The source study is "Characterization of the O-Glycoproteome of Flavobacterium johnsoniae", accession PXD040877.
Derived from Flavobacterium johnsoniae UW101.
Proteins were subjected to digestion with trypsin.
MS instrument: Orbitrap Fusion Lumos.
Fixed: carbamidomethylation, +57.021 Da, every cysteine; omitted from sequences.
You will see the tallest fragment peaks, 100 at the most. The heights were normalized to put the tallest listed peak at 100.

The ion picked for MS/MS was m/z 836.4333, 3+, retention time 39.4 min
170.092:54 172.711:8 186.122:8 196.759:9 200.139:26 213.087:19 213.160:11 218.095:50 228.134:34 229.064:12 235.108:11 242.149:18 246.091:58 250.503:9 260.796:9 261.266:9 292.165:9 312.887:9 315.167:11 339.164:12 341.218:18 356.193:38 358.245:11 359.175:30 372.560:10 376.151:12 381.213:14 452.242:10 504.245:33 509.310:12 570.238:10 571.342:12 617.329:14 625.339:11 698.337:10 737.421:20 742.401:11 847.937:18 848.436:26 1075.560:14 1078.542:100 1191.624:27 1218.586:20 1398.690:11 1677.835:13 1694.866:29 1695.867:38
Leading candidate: NMINLQVPDYKLPEDLDKYAK [90%]
Calculated mass: 2506.2778 Da
Intensity explained: 63%
Protein's organism: Flavobacterium johnsoniae
Neutral mass: 2506.278 Da
Residues the ladder does not order: N1-M2, N4-V7, P8-K11, P13-D15, L16-D17, Y19-K21
Ion assignments: 200.139 -> y2-H2O | 218.095 -> a2 | 229.064 -> b2-NH3 | 246.091 -> b2 | 341.218 -> internal INL | 356.193 -> internal NLQ | 359.175 -> b3 | 376.151 -> internal PDY | 381.213 -> y3 | 504.245 -> internal PDYK | 509.310 -> y4 | 570.238 -> internal PEDLD | 617.329 -> internal PDYKL | 698.337 -> internal PEDLDK | 737.421 -> y6 | 847.937 -> y14^2 | 848.436 -> y14^2+i | 1078.542 -> y9 | 1191.624 -> y10 | 1677.835 -> y14-NH3 | 1694.866 -> y14 | 1695.867 -> y14+i